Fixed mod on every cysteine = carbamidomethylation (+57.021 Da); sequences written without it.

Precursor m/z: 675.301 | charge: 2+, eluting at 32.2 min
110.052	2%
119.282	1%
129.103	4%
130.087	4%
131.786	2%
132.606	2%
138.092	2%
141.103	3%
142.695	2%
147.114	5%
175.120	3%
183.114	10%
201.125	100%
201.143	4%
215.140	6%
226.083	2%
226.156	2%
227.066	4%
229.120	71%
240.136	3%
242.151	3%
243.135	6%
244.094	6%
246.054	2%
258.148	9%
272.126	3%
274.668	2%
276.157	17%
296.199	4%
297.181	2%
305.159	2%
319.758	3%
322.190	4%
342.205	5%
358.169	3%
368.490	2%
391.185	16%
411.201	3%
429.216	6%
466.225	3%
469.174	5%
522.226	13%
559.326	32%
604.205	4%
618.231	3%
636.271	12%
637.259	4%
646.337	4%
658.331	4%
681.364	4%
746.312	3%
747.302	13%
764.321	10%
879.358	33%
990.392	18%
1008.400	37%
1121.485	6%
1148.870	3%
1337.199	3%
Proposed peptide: DLIQ[Deamidated]DQNMDEK
Probability correct: 99%
Modified residues: deamidation on Q4
Bonds covered: 8 of 10
Protein match: Pinin (PNN, Q9H307)
Location: 127-137
Fragment ions: 147.11 is y(1), 276.16 is y(2), 391.19 is y(3), 522.23 is y(4), 636.27 is y(5), 879.36 is y(7), 1008.40 is y(8), 1121.49 is y(9), 229.12 is b(2), 342.21 is b(3), 129.10 is y(1)-H2O, 130.09 is y(1)-NH3, 258.15 is y(2)-H2O, 746.31 is y(6)-H2O, 747.30 is y(6)-NH3, 990.39 is y(8)-H2O, 201.13 is a(2), 215.14 is int(IQ[Deamidated]-CO), 243.14 is int(IQ[Deamidated]), 244.09 is int(DQ)

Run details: Species: Homo sapiens. Proteolysis: trypsin. The peptide ions were fragmented by HCD.